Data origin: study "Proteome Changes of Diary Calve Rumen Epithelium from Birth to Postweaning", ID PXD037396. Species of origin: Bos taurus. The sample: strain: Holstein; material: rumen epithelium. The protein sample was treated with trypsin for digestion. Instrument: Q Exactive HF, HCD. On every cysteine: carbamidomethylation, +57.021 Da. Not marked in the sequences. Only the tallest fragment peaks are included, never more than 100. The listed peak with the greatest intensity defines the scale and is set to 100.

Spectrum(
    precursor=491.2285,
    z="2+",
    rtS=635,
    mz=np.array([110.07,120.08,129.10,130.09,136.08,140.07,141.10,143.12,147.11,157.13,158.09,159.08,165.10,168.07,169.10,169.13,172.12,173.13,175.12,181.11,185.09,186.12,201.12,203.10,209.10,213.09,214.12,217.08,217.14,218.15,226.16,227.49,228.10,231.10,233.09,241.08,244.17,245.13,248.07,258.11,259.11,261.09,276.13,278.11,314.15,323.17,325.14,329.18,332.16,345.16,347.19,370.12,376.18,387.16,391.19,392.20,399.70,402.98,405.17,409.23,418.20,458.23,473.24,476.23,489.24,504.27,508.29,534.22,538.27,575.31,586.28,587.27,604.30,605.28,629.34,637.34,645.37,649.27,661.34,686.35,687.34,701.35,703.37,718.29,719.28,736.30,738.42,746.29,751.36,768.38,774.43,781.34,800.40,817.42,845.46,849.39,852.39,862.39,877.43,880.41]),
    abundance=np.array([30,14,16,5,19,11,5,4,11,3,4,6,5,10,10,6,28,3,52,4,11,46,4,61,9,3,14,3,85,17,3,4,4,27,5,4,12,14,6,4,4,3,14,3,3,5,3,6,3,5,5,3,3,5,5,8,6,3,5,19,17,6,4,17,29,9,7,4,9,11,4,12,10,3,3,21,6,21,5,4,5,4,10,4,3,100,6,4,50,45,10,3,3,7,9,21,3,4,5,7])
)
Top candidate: TEFQEEAK
Reliability: confident, 99%
Monoisotopic mass: 980.4451 Da
Explained intensity: 25%
Bond coverage: 7 of 7
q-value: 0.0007
Protein: Desmoplakin (DSP, E1BKT9)
Position in protein: 1342-1349
Taxon: Bos taurus
Neutral mass: 980.442 Da
Identified fragments: immonium F at 120.08 | y1-18 at 129.10 | y1-17 at 130.09 | y1 at 147.11 | y2-17 at 201.12 | a2 at 203.10 | b2-18 at 213.09 | y2 at 218.15 | b2 at 231.10 | y3-18 at 329.18 | y3 at 347.19 | y6(2+) at 376.18 | internal EFQ at 405.17 | y4-18 at 458.23 | y4 at 476.23 | internal EFQE at 534.22 | y5-18 at 586.28 | y5-17 at 587.27 | y5 at 604.30 | b6-18 at 746.29 | y6 at 751.36 | y7-18 at 862.39 | y7 at 880.41
Probable second peptide in the scan: NVMVEPHR (2+, m/z 491.25): y1 at 175.12 | b2 at 214.12 | b3 at 345.16 | y3 at 409.23 | y4 at 538.27 | y5 at 637.34 | y6 at 768.38